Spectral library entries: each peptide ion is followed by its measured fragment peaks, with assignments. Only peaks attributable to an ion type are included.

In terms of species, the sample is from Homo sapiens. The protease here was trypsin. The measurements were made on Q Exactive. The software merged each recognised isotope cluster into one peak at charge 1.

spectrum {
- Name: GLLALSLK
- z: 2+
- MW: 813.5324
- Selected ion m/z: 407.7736
<peak mz="129.102" i="10"/> <y1-H2O>
<peak mz="130.086" i="6"/> <y1-NH3>
<peak mz="143.117" i="100"/> <a2>
<peak mz="147.112" i="19"/> <y1>
<peak mz="157.133" i="12"/> <internal LA-CO>
<peak mz="171.112" i="25"/> <b2>
<peak mz="173.128" i="5"/> <internal LS-CO>
<peak mz="185.128" i="16"/> <internal LA>
<peak mz="199.179" i="2"/> <internal LL-CO>
<peak mz="201.122" i="4"/> <internal LS>
<peak mz="227.175" i="1"/> <internal LL>
<peak mz="242.185" i="2"/> <y2-H2O>
<peak mz="254.149" i="9"/> <internal ALS-H2O>
<peak mz="260.196" i="15"/> <y2>
<peak mz="272.159" i="10"/> <internal ALS>
<peak mz="284.195" i="6"/> <b3>
<peak mz="298.210" i="4"/> <internal LLA>
<peak mz="314.207" i="2"/> <y6-NH3++>
<peak mz="329.217" i="2"/> <y3-H2O>
<peak mz="347.227" i="29"/> <y3>
<peak mz="385.243" i="9"/> <internal LALS>
<peak mz="442.301" i="3"/> <y4-H2O>
<peak mz="460.311" i="25"/> <y4>
<peak mz="513.337" i="2"/> <y5-H2O>
<peak mz="531.348" i="51"/> <y5>
<peak mz="626.425" i="2"/> <y6-H2O>
<peak mz="644.431" i="59"/> <y6>
}
Reliability: 0.99

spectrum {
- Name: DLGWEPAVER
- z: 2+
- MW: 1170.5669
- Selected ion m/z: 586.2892
<peak mz="159.091" i="33"/> <immonium W>
<peak mz="175.118" i="30"/> <y1>
<peak mz="201.122" i="100"/> <a2>
<peak mz="229.117" i="30"/> <b2>
<peak mz="286.136" i="11"/> <b3>
<peak mz="571.318" i="75"/> <y5>
<peak mz="700.356" i="31"/> <y6>
<peak mz="943.458" i="45"/> <y8>
}
Reliability: 0.99